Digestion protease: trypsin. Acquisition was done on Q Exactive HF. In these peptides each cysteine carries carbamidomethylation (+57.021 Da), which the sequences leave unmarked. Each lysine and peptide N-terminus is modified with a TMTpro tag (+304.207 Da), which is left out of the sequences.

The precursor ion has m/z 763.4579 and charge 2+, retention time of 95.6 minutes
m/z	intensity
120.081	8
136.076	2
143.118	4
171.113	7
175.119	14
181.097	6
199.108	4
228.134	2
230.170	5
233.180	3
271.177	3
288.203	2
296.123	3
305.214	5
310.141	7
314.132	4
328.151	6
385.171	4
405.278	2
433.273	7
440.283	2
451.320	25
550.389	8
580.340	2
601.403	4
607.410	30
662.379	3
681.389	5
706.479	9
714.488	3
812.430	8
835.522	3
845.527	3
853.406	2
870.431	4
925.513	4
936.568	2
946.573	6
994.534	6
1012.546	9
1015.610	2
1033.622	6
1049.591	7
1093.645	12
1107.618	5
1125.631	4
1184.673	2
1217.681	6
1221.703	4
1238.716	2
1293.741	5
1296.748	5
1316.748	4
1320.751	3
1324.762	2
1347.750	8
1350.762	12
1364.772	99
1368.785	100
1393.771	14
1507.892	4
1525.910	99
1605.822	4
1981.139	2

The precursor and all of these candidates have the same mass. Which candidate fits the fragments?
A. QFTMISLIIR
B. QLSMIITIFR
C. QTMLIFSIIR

A, i.e. QFTMISLIIR. Matched b and y ions: 15 for A, 3 for B and 6 for C.

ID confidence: 99%
Peaks accounted for: {"precursor": 1525.910, "y1": 175.119, "y9": 1093.645, "b6": 1012.546, "b4": 812.430, "immonium F": 120.081, "b1": 433.273, "b6-H2O": 994.534, "y8": 946.573, "b3": 681.389, "whole tag": 305.214, "b7-H2O": 1107.618, "b5": 925.513, "y5": 601.403, "b7": 1125.631, "y6": 714.488, "y7": 845.527, "y2-NH3": 271.177, "y2": 288.203, "b8": 1238.716, "b2": 580.340, "a1": 405.278}